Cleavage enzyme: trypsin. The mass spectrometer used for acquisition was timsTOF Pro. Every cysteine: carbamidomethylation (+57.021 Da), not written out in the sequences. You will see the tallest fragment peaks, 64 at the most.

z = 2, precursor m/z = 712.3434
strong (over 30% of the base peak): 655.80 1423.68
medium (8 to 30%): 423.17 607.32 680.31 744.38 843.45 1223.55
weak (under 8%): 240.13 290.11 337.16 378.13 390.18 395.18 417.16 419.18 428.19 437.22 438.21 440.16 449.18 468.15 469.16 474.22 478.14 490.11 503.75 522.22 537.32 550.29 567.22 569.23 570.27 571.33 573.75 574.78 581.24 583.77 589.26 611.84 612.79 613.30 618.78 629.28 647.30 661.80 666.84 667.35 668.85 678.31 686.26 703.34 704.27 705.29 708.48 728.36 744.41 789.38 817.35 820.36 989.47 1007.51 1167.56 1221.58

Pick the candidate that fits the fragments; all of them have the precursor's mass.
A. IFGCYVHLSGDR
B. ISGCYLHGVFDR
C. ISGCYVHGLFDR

The answer is C, ISGCYVHGLFDR. The b and y ions that match come to 1 for A, 7 for B and 12 for C.

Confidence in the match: 99%
Matched peaks: 437.22 [y3]; 550.29 [y4]; 607.32 [y5]; 744.38 [y6]; 843.45 [y7]; 503.75 [y8++]; 583.77 [y9++]; 1223.55 [y10]; 655.80 [y11++]; 581.24 [b5]; 680.31 [b6]; 817.35 [b7]; 989.47 [y8-NH3]; 574.78 [y9-H2O++]; 647.30 [y11-NH3++]; 240.13 [b3-H2O]; 703.34 [parent-H2O++]; 1423.68 [parent]; 468.15 [int(SGCY)]